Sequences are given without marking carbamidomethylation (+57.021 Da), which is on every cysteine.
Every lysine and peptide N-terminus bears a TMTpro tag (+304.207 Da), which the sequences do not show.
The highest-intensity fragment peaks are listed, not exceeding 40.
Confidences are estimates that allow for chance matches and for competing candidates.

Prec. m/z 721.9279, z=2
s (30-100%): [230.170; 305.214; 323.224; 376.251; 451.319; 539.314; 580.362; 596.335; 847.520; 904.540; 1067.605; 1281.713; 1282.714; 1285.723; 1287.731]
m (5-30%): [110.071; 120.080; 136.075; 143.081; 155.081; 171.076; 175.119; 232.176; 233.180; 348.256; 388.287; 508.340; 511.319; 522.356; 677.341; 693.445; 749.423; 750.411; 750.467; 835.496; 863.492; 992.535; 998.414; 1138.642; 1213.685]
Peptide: AYGPGLEK
Assignment confidence: secure
Not ruled out: none in contention
Modified residues: only the fixed ones; Elemental formula: C54[13C]14H109N11[15N]4O18; Calculated mass: 1441.8426 Da; Mass error: -0.9 ppm; Bonds covered: 7 of 7; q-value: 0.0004; Protein match: Filamin-B (FLNB, O75369); Position in protein: 650-657; Organism: Homo sapiens
Identified fragments: 136.075 Imm-Y, 155.081 internal GP, 305.214 intact tag, 348.256 a_1, 376.251 b_1, 451.319 y_1, 511.319 a_2, 539.314 b_2, 580.362 y_2, 596.335 b_3, 693.445 y_3, 750.411 b_5, 750.467 y_4, 835.496 a_6, 847.520 y_5, 863.492 b_6, 904.540 y_6, 992.535 b_7, 1067.605 y_7

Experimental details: The sample was prepared from Homo sapiens. The peptides result from digestion with trypsin. Mass spectrometer: Orbitrap Exploris 480. Fragmentation method: HCD.